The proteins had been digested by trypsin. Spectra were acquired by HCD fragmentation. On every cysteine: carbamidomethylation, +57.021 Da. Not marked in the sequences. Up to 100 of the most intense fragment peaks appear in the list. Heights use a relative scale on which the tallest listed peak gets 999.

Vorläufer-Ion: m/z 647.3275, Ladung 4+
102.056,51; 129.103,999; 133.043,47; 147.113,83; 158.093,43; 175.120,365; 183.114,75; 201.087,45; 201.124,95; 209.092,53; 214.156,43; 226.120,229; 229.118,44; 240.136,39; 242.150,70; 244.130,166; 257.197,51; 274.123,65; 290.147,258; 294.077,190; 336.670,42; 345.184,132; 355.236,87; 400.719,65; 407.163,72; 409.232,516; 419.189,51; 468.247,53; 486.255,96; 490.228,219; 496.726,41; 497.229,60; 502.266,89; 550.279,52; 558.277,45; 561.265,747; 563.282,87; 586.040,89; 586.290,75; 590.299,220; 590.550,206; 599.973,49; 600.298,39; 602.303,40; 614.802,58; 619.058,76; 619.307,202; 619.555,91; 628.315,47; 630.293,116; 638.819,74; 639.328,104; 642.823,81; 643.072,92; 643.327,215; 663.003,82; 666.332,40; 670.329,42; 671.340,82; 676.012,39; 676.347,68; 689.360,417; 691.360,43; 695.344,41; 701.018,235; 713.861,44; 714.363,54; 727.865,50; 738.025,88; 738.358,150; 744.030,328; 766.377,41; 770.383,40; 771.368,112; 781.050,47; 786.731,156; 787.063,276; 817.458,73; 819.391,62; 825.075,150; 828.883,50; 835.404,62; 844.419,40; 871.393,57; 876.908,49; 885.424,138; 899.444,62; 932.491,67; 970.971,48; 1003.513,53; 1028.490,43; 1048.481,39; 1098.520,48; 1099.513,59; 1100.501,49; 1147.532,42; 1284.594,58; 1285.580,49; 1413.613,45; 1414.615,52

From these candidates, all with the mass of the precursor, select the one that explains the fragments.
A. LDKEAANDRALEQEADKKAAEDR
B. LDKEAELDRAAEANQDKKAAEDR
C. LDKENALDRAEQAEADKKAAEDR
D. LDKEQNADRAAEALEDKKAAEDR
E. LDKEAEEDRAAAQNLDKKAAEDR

The answer is C. Matched ions (b and y): 23 for A, 21 for B, 32 for C, 19 for D and 21 for E.

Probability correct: 0.99
Peak identities:
  561.265 y5
  409.232 y7^2
  689.360 y6
  175.120 y1
  744.030 y20^3
  787.063 y21^3 M+1
  290.147 y2
  701.018 y19^3
  590.299 y21^4
  490.228 y4
  643.327 p-NH3^4 M+1
  590.550 y21^4 M+1
  619.307 b11-H2O^2
  244.130 int(DK)
  786.731 y21^3
  825.075 y22^3
  885.424 b16^2
  345.184 y6^2
  639.328 y17^3
  486.255 b4
  201.124 a2
  643.072 p-NH3^4
  502.266 y9^2
  563.282 y15^3
  671.340 b6
  663.003 y18^3
  642.823 p-H2O^4
  619.058 y22^4
  817.458 y7
  676.347 b18^3 M+1
  932.491 y8
  400.719 y7-NH3^2
  819.391 b15-NH3^2
  835.404 y15-H2O^2
  899.444 b8
  468.247 b4-H2O
  1003.513 y9
  419.189 y3
  102.056 imm E
  257.197 int(KK)
  727.865 b13^2
  876.908 b16-NH3^2
  628.315 b11^2
  558.277 y10-NH3^2
  201.087 int(AE)
  229.118 b2
  158.093 y1-NH3
  336.670 y6-NH3^2
  766.377 y14^2
  666.332 y12^2
  844.419 y15^2
  602.303 y11^2
  600.298 b5
  676.012 b18^3